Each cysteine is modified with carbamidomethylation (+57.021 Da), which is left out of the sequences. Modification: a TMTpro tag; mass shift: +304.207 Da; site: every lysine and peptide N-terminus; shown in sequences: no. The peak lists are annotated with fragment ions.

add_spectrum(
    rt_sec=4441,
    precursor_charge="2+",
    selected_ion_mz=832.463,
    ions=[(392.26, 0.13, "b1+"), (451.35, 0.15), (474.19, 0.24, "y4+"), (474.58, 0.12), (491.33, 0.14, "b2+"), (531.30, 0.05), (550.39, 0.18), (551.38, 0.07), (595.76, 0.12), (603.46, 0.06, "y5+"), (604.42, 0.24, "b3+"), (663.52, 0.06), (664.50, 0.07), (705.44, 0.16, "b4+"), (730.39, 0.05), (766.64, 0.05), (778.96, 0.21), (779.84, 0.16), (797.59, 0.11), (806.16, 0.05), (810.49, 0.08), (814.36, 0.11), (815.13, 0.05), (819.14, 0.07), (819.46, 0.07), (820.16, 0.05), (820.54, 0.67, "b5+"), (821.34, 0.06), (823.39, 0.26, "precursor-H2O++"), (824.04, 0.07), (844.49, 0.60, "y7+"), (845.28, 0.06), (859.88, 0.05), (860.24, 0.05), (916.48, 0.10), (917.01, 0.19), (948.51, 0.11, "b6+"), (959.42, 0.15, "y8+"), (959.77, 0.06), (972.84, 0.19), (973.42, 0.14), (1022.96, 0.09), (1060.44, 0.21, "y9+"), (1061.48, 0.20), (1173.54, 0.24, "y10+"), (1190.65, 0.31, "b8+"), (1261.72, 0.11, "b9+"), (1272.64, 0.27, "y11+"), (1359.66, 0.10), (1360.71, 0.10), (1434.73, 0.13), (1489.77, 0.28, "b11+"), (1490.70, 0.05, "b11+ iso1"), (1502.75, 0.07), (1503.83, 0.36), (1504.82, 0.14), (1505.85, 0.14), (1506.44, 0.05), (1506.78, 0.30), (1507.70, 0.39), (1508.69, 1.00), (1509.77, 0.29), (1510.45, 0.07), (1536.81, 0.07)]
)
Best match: SVLTDQLEAVER 0.99
Mods: only the fixed ones | Elemental formula: C65[13C]7H123N17[15N]2O25 | Monoisotopic mass: 1662.9113 Da | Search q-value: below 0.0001 | Species: Streptomyces formicae | Neutral mass: 1662.911 Da | Residues the ladder does not order: V10-E11

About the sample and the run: The biological source of the sample is Streptomyces formicae. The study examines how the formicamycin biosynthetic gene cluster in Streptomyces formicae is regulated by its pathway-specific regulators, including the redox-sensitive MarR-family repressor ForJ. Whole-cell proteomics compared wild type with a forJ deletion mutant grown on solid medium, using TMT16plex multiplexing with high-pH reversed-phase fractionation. Sample conditions: material: whole-cell biomass; medium: SFM agar; time: 5 days growth. Cleaved with trypsin. Which instrument and fragmentation? Orbitrap Eclipse and CID. Low-resolution MS/MS; allow 0.5 m/z on fragment masses.